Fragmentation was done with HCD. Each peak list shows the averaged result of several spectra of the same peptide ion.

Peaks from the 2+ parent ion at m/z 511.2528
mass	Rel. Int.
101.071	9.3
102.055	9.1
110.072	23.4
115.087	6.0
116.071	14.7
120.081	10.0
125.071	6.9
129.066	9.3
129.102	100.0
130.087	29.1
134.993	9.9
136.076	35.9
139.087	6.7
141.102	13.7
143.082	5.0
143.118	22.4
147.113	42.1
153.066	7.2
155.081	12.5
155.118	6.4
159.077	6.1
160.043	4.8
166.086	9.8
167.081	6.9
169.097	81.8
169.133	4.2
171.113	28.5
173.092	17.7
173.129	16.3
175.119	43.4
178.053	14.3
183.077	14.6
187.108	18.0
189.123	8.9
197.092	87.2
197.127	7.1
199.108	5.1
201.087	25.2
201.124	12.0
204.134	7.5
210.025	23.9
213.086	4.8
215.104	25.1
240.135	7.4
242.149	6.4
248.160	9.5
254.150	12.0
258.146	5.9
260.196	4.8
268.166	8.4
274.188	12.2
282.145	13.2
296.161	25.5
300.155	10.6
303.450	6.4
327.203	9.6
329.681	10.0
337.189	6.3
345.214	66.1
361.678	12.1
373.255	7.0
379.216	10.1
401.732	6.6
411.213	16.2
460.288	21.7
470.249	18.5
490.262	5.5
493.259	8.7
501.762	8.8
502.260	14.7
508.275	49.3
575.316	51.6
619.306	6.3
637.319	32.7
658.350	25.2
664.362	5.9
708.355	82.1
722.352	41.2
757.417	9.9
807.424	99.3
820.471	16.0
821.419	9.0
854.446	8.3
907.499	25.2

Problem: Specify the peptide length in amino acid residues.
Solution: 9 amino acid residues.

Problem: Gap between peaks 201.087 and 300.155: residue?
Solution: gap=99.068; residue=valine (V); residue mass=99.068

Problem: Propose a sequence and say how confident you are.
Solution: EAVM[+15.9949]DSVVR - 0.99

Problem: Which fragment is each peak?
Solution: 575.316: y5 | 175.119: y1 | 722.352: y6 | 201.087: b2 | 658.350: y6-CH4SO | 460.288: y4 | 173.092: a2 | 411.213: y7 2+ | 183.077: b2-H2O | 282.145: b3-H2O | 274.188: y2 | 361.678: y6 2+ | 300.155: b3 | 379.216: y7-CH4SO 2+ | 329.681: y6-CH4SO 2+ | 757.417: y7-CH4SO | 102.055: a1 | 821.419: y7 | 373.255: y3